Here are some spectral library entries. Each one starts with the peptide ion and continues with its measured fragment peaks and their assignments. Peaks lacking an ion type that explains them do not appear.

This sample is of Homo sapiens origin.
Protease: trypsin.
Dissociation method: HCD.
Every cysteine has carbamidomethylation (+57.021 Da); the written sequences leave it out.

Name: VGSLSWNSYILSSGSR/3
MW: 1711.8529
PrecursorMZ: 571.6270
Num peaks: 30
136.076 52 imm. Y
157.097 4 b2
159.092 5 imm. W
173.129 3 SL-CO internal
175.119 7 y1
199.181 5 IL-CO internal
201.124 5 SL internal
226.119 3 b3-H2O
227.176 3 IL internal
244.130 4 b3
274.119 3 SW internal
301.130 3 WN internal
319.173 12 y3
389.179 3 y4-NH3
406.206 31 y4
426.235 4 b5-H2O
493.238 98 y5
588.318 6 y6-H2O
589.300 5 y6-NH3
606.323 100 y6
701.398 3 y7-H2O
719.408 44 y7
813.389 11 b8-H2O
831.403 7 b8
882.468 9 y8
969.505 6 y9
976.459 9 b9-H2O
994.459 7 b9
1083.545 3 y10
1107.553 4 b10
Certainty: 0.99

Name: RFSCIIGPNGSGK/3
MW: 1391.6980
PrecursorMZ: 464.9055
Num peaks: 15
129.102 9 y1-H2O
147.112 9 y1
280.144 8 y6²⁺
291.166 9 y3
348.187 18 y4
391.206 10 b3
462.229 12 y5
523.243 25 a4
551.238 100 b4
559.282 30 y6
598.291 8 y7-H2O
616.303 79 y7
636.327 81 a5
664.321 63 b5
729.387 20 y8
Certainty: 0.99

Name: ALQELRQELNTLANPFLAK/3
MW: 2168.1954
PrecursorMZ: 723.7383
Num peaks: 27
101.071 28 imm. Q
120.081 11 imm. F
157.134 90 a2
185.129 35 b2
218.150 10 y2
258.109 11 QE internal
313.187 17 b3
331.235 12 y3
371.193 8 LQE internal
442.234 10 b4
484.762 17 b8²⁺
575.355 46 y5
639.842 15 b11-H2O²⁺
648.849 15 b11²⁺
689.400 28 y6
760.437 100 y7
873.523 22 y8
920.506 16 y16-NH3²⁺
929.022 10 y16²⁺
968.515 32 b8
974.566 21 y9
984.540 30 y17-NH3²⁺
993.036 10 y17²⁺
1071.578 8 y10-NH3
1081.600 27 b9
1088.611 20 y10
1278.670 9 b11-H2O
Certainty: 0.99

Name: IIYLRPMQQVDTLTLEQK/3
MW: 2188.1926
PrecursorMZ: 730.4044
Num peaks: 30
101.072 8 imm. Q
129.103 14 y1-H2O
130.087 6 y1-NH3
136.076 14 imm. Y
147.113 12 y1
197.129 5 TL-H2O internal
199.181 100 a2
215.139 6 TL internal
227.176 40 b2
257.161 8 y2-H2O
258.145 14 y2-NH3
275.172 15 y2
386.204 12 y3-H2O
390.239 8 b3
404.215 11 y3
433.256 7 YLR internal
517.299 10 y4
618.346 17 y5
659.426 7 b5
832.482 13 y7
843.950 6 y14²⁺
900.491 13 y15²⁺
947.505 21 y8
973.014 9 y16-H2O²⁺
973.512 19 y16-NH3²⁺
982.020 89 y16²⁺
1015.577 7 b8
1038.563 13 y17²⁺
1046.574 9 y9
1143.637 7 b9
Certainty: 0.99

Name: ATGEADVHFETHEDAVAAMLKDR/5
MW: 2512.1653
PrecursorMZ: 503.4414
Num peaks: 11
173.092 46 b2
175.118 86 y1
290.144 15 y2
418.240 75 y3
486.247 19 y13³⁺
531.326 100 y4
623.971 17 y16³⁺
662.367 51 y5
733.399 68 y6
804.439 93 y7
903.503 16 y8
Certainty: 0.99